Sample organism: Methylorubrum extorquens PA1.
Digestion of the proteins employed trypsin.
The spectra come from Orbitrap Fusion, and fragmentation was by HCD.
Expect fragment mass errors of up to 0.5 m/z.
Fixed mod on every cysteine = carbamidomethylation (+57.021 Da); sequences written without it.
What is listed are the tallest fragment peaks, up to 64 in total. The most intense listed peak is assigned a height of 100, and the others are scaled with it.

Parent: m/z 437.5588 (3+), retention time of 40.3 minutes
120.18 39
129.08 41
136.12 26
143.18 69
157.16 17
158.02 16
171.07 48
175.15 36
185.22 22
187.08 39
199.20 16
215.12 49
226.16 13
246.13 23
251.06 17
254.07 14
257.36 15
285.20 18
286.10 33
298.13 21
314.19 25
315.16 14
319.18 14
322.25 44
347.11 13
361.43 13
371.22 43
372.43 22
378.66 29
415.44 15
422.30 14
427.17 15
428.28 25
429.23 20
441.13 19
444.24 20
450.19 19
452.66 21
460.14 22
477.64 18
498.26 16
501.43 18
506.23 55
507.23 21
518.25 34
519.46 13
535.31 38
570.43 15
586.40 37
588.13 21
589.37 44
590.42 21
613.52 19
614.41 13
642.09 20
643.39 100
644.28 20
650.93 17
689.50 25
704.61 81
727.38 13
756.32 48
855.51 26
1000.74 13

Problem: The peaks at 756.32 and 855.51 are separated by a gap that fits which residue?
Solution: For a gap of 99.19, the match is valine (V), with residue mass 99.07.

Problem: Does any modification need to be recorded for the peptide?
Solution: None.

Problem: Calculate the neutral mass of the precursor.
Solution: (m/z − 1.00728) × 3 = 1309.655 Da.

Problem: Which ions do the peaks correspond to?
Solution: 175.15 = y1 +R, 506.23 = y4 +CNG, 643.39 = y5 +H, 322.25 = y5++, 756.32 = y6 +L, 378.66 = y6++, 855.51 = y7 +V, 286.10 = y7+++, 477.64 = y8++ +V, 319.18 = y8+++, 535.31 = y9++ +D, 129.08 = b2 +AG, 157.16 = y1-H2O, 428.28 = y7++ or a5, 507.23 = y4 isotope, 644.28 = y5 isotope

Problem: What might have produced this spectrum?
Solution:
  AGIDVVLHCNGR [0.99]

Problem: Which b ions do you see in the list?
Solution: b2.

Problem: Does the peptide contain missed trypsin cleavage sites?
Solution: No.

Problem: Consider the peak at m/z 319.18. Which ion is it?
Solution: The ion observed at m/z 319.18 is y8+++. It represents the last 8 residues (VVLHCNGR), charge 3+.